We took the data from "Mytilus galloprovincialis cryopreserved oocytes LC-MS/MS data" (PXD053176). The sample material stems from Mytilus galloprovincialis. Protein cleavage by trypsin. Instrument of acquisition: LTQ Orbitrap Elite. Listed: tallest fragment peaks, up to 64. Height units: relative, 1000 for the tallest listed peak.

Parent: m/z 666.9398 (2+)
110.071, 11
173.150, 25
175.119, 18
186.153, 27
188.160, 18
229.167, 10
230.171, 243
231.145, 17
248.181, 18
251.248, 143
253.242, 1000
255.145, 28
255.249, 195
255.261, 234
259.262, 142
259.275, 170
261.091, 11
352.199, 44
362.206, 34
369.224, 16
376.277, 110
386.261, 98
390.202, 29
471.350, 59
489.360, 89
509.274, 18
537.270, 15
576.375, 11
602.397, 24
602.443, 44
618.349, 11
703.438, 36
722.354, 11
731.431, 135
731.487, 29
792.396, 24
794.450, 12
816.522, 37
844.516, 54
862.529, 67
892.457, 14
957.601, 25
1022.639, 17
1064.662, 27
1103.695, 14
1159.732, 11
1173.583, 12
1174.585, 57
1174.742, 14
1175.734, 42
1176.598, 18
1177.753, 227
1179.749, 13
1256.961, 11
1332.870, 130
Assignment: LK[+229.1629]MEILK[+229.1629], confident, 98%
Calculated monoisotopic mass: 1331.8616 Da; Error: +2.6 ppm; Matched intensity: 27%; Backbone bonds with an ion: 5 of 6; Measured neutral mass: 1331.865 Da; Order not shown by the fragments: L1-K2
Peak annotations:
230.171 cleaved tag
731.431 b4
1332.870 precursor
376.277 y1
489.360 y2
862.529 y5
471.350 b2
844.516 b5
602.443 y3
816.522 a5
703.438 a4
731.487 y4
957.601 b6
602.397 b3